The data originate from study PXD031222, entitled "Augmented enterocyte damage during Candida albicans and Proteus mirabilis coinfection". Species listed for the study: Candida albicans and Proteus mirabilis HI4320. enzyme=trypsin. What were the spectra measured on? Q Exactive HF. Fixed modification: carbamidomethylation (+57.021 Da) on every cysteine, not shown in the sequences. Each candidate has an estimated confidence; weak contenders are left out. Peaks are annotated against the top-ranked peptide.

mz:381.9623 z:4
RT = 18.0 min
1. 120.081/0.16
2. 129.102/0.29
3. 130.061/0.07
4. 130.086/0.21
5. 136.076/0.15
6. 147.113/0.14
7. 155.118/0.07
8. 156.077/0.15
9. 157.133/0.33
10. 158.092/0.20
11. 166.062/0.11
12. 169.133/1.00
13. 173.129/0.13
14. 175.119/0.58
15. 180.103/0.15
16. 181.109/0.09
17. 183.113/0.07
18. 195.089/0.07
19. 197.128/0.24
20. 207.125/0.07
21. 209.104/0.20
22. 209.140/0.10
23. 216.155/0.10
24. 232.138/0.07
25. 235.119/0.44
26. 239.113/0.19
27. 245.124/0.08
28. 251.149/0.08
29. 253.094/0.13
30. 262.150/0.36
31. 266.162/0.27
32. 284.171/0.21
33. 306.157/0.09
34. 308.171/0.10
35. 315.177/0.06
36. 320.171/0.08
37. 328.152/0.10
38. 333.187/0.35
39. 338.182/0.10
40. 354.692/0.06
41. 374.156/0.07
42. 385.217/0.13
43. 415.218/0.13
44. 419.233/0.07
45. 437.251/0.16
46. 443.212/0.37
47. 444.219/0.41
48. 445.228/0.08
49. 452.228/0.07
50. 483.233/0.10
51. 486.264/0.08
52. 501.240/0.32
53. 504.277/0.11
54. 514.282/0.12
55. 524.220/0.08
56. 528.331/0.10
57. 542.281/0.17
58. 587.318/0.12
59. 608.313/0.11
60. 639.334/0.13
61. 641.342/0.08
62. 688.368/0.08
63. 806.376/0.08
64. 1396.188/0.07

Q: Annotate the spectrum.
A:
169.133 → a2
443.212 → int. PHAH
129.102 → y1-H2O
266.162 → y2-H2O
197.128 → b2
284.171 → y2
130.086 → y1-NH3
542.281 → int. PHAHV
437.251 → int. HVVT
147.113 → y1
385.217 → y3
639.334 → b6
587.318 → y5
308.171 → int. AHV
306.157 → int. PHA
320.171 → b6²⁺
445.228 → int. HAHV
486.264 → y4
688.368 → y6
419.233 → b8²⁺

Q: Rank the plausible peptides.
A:
* PVPHAHVVTTTTHK	firm, 99%

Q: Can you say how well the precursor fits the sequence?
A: With a calculated m/z of 381.9625, the error comes to -0.5 ppm.

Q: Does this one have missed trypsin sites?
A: Zero.